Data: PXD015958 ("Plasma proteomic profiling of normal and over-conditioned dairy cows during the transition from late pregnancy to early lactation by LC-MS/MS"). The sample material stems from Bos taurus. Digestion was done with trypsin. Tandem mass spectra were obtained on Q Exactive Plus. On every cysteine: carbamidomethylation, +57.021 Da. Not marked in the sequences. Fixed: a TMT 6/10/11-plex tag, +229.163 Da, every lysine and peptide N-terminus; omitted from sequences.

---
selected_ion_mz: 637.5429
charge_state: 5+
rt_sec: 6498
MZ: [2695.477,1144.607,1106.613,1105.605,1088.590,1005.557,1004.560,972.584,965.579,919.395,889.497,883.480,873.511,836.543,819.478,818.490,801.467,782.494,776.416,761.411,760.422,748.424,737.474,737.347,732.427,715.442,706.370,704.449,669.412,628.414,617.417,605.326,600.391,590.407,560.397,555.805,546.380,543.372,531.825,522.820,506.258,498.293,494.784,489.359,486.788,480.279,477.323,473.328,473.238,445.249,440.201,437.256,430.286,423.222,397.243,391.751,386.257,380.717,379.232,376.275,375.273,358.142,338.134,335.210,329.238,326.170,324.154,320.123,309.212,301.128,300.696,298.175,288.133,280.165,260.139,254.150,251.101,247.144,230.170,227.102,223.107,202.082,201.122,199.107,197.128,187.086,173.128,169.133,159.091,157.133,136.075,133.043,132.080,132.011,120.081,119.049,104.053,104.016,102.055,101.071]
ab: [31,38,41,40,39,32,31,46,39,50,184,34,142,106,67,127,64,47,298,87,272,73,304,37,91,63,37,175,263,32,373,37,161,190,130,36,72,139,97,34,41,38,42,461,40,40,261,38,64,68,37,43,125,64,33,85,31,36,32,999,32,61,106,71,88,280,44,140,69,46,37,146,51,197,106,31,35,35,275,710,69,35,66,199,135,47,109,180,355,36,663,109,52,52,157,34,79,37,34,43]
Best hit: VTLGCLVSSYM[Oxidation]PEPVTVTWNSGALK (fair, 65%); alternatively VTLGCLVSSYMP[Oxidation]EPVTVTWNSGALK (speculative, 15%); alternatively VTLGCLVSSYMPEP[Oxidation]VTVTWNSGALK (speculative, 15%)
Same sequence; the site is what is uncertain.
Assigned peaks under the best match: y1 376.275, y2 489.359, y3 560.397, y4 617.417, y4^2+ 309.212, y5 704.449, y6 818.490, b1 329.238, b2 430.286, b3 543.372, b4 600.391, b5 760.422, b6 873.511, y4-NH3^2+ 300.696, y6-NH3 801.467, y8-NH3 1088.590, a5 732.427, internal PVT-H2O 280.165, internal PVT 298.175, internal SSY-H2O 320.123, internal PEP 324.154, internal EPV 326.170, internal SSY 338.134, internal PVTV 397.243, internal PEPV 423.222, internal PVTVT 498.293, Imm-E 102.055, Imm-M 104.053, Imm-C(cam) 133.043, Imm-Y 136.075, Imm-W 159.091, whole tag 230.170